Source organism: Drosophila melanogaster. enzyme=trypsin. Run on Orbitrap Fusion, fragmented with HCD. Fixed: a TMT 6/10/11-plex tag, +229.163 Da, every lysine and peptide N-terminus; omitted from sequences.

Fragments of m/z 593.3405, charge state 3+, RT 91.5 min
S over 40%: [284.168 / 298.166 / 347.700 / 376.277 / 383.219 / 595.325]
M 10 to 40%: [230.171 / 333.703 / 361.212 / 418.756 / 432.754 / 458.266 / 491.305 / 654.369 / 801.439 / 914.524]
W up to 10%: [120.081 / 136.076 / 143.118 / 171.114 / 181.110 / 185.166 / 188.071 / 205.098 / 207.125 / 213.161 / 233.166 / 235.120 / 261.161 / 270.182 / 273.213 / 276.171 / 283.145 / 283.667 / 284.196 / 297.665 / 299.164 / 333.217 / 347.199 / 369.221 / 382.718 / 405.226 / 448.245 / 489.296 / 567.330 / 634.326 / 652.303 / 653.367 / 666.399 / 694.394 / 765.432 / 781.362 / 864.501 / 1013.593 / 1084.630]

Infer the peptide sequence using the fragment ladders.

Precursor at m/z 593.3405 and 3+, hence neutral mass 1777.000 Da.

Start at 19.018 (water plus a proton) and follow the y series from the C-terminus:
y1 376.277: +357.259 = K(+229.16)
y2 491.305: +115.028 = D
y3 654.369: +163.064 = Y
y4 801.439: +147.070 = F
y5 914.524: +113.085 = L/I
y6 1013.593: +99.069 = V
y7 1084.630: +71.037 = A
Intact peptide (MH+) less the final y ion: 693.38 = a stretch that the mass alone does not identify

Take a proton (1.007) as the start and read the b series from the N-terminus:
b1 361.212: +360.205 = M with the terminal +229.16
b2 458.266: +97.054 = P
b3 595.325: +137.059 = H
b4 694.394: +99.069 = V
b5 765.432: +71.038 = A
b6 864.501: +99.069 = V

This spectrum was matched to MPHVAVLFYDK, which has a computed mass of 1777.000 Da. Telling L from I takes more than these masses.

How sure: confident, 99%
Ions assigned:
- y1 +K, 376.277
- y2 +D, 491.305
- y3 +Y, 654.369
- y4 +F, 801.439
- y5 +L, 914.524
- y6 +V, 1013.593
- y7 +A, 1084.630
- b1 +M, 361.212
- b2 +P, 458.266
- b3 +H, 595.325
- b3 2+, 298.166
- b4 +V, 694.394
- b4 2+, 347.700
- b5 +A, 765.432
- b5 2+, 383.219
- b6 +V, 864.501
- b6 2+, 432.754
- b7 2+ +L, 489.296
- a1, 333.217
- a3, 567.330
- a4, 666.399
- int(VA-CO), 143.118
- int(VA), 171.114
- int(VL-CO), 185.166
- int(PH-CO), 207.125
- int(VL), 213.161
- int(LF-CO), 233.166
- int(PH), 235.120
- int(LF), 261.161
- int(VAV), 270.182
- int(AVL), 284.196
- int(PHVA), 405.226
- imm F, 120.081
- imm Y, 136.076
- intact tag, 230.171